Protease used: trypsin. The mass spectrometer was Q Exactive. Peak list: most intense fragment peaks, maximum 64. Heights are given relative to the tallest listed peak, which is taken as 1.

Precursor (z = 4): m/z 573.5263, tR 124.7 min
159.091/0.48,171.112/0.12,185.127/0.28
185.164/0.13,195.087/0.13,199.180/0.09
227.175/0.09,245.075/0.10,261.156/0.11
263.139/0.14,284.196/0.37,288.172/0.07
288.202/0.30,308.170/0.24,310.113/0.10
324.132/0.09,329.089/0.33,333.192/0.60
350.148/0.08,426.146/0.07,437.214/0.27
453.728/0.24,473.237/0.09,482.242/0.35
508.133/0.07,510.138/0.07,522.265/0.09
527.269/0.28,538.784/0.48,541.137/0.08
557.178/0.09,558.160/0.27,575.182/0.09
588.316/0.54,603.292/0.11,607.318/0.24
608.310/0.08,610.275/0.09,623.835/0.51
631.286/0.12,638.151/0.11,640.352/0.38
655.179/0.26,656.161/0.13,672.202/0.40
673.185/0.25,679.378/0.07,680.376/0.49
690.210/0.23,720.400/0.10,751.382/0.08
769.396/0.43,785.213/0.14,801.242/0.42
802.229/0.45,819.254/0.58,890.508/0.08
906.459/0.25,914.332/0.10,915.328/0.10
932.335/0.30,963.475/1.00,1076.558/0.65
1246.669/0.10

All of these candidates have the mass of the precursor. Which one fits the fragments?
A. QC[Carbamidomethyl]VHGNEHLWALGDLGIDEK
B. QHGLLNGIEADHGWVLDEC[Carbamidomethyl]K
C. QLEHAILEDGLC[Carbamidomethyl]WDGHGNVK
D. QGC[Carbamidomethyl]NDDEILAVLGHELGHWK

Candidate D. For the b and y ions, the match counts are 1 for A, 0 for B, 0 for C and 18 for D.

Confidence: 0.99
Assignments: y2 +WK = 333.192, y4 +GH = 527.269, y5 +L = 640.352, y6 +E = 769.396, y7 +H = 906.459, y7++ = 453.728, y8 +G = 963.475, y8++ = 482.242, y9 +L = 1076.558, y9++ = 538.784, y10++ +V = 588.316, y11 +A = 1246.669, y11++ = 623.835, y12++ +L = 680.376, b5 = 575.182, b6 +D = 690.210, b7 +E = 819.254, b8 +I = 932.335, y6-H2O = 751.382, y8-H2O++ = 473.237, b3-NH3 = 329.089, b5-H2O = 557.178, b5-NH3 = 558.160, b6-H2O = 672.202, b6-NH3 = 673.185, b7-H2O = 801.242, b7-NH3 = 802.229, b8-H2O = 914.332, AV internal = 171.112, LA internal = 185.127, GH internal = 195.087, IL-CO internal = 199.180, IL internal = 227.175, DE internal = 245.075, LAV internal = 284.196, LGH internal = 308.170, GHE internal = 324.132, LGHE internal = 437.214, immonium W = 159.091, b8-H2O 13C = 915.328